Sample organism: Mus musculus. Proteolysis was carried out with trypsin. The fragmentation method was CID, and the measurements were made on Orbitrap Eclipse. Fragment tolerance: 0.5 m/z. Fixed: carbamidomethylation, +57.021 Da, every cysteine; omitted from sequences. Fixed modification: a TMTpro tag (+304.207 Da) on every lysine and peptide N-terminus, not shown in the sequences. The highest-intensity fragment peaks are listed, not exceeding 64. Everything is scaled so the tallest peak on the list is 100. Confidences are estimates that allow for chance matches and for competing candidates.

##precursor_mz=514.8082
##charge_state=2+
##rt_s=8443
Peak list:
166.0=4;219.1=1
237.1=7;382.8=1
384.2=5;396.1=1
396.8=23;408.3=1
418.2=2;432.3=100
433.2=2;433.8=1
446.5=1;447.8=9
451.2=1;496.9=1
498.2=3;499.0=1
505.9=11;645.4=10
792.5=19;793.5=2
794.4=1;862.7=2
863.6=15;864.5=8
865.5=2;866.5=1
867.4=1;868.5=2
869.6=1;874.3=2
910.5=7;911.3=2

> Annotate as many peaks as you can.
166.0	y_1 +F
237.1	y_2 +A
384.2	y_3 +F
645.4	b_4
792.5	b_5 +F
863.6	b_6 +A
505.9	prec-18^2
793.5	b_5 isotope
864.5	b_6 isotope

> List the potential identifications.
IGGIFAF
Match confidence: 99%

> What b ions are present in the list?
b4, b5 and b6.

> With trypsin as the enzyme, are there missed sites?
No missed sites.

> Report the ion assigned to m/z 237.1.
m/z 237.1 is labelled y_2, which refers to the last 2 residues (AF), charge 1+.